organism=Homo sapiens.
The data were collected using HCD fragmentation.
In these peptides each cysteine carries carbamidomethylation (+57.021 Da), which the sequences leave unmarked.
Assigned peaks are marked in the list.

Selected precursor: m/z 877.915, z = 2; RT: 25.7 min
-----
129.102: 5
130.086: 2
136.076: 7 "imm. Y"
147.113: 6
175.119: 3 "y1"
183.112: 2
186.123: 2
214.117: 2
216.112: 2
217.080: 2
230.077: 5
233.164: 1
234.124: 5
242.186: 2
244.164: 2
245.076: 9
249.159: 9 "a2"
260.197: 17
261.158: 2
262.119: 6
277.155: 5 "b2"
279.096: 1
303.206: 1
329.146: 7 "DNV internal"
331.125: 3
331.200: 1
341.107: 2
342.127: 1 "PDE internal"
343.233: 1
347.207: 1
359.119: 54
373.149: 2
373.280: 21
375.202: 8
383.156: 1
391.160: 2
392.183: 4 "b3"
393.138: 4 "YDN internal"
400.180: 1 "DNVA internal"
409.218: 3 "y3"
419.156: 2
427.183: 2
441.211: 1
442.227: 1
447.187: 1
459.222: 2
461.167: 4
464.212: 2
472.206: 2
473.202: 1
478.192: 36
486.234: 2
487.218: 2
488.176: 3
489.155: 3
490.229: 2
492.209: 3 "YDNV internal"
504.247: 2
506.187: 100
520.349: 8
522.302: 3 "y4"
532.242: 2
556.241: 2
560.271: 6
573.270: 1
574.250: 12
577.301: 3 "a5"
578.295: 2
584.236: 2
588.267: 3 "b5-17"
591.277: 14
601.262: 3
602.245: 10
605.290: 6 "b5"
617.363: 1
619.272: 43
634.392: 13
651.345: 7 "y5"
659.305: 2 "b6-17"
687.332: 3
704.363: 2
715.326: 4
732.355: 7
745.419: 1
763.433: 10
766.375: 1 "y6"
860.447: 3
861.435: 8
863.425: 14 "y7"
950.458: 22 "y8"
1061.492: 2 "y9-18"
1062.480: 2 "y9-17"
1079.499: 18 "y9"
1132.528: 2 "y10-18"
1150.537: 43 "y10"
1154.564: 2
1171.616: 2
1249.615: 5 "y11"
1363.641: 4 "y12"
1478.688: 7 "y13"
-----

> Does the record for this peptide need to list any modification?
No, none.

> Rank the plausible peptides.
* LYDNVAESPDELSFR (confidence 99%)